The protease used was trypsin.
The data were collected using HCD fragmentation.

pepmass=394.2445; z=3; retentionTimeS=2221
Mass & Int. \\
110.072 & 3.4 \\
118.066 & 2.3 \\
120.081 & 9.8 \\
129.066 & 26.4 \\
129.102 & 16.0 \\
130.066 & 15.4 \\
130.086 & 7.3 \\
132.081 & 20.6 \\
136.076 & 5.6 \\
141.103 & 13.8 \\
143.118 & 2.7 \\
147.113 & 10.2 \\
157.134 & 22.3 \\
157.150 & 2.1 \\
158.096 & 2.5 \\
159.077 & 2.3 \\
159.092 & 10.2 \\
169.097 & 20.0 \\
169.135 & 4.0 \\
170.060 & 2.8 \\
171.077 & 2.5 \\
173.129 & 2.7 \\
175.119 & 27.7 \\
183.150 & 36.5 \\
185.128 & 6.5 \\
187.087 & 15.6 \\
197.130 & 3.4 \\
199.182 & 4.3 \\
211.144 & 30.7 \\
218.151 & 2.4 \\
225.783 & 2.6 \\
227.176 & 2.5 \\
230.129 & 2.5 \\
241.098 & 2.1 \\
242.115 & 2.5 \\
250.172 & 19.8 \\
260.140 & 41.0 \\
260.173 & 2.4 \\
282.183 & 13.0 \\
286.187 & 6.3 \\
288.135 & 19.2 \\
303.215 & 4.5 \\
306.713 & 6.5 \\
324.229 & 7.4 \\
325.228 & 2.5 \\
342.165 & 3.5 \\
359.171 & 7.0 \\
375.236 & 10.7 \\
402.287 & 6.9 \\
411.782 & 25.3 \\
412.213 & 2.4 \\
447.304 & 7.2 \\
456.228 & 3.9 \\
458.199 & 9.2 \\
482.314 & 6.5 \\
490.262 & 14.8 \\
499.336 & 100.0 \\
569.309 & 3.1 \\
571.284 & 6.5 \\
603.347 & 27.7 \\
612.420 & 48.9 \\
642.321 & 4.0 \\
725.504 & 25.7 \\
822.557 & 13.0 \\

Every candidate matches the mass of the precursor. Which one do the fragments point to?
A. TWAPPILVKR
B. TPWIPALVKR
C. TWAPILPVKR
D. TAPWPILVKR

Final answer: C, TWAPILPVKR.

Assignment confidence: confident
Interpreted peaks: 499.336 y4; 612.420 y5; 260.140 a2; 183.150 PI-28 internal; 211.144 PI internal; 175.119 y1; 725.504 y6; 411.782 y7^2; 169.097 AP internal; 250.172 y4^2; 288.135 b2; 141.103 AP-28 internal; 822.557 y7; 282.183 API internal; 159.092 Imm-W; 324.229 PIL internal; 447.304 y8^2; 359.171 b3; 402.287 y3; 306.713 y5^2; 482.314 y4-17; 286.187 y2-17; 303.215 y2; 199.182 IL-28 internal; 169.135 PV-28 internal; 456.228 b4; 197.130 PV internal; 569.309 b5; 227.176 IL internal